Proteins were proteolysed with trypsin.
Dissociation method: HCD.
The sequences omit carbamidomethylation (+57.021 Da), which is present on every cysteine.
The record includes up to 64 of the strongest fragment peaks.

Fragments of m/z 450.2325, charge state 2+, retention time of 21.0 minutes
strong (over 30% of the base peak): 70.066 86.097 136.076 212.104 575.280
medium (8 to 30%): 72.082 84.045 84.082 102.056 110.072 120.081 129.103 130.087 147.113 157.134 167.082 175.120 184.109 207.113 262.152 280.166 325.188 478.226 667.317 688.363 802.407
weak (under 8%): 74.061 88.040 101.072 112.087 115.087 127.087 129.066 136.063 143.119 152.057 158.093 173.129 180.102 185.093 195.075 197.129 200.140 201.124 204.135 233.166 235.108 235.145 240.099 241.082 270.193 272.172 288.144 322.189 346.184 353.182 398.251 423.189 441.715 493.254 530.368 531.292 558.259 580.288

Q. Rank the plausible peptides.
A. PNLPSESR, 0.99

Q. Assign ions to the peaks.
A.
- y1, 175.120
- y2, 262.152
- y4, 478.226
- y5, 575.280
- y5++, 288.144
- y6, 688.363
- y7, 802.407
- b2, 212.104
- b3, 325.188
- y1-NH3, 158.093
- y5-NH3, 558.259
- b2-NH3, 195.075
- a2, 184.109
- internal PS-H2O, 167.082
- internal PS, 185.093
- Imm-P, 70.066
- Imm-E-H2O, 84.045
- Imm-L/I, 86.097
- Imm-E, 102.056
- Imm-R-NH3, 112.087

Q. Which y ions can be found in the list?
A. y1, y2, y4, y5, y6 and y7.

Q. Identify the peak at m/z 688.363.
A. Identity of m/z 688.363: y6 - the last 6 residues (LPSESR), charge 1+.

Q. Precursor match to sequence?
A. The calculated m/z equals 450.2327; accordingly, the error equals -0.4 ppm.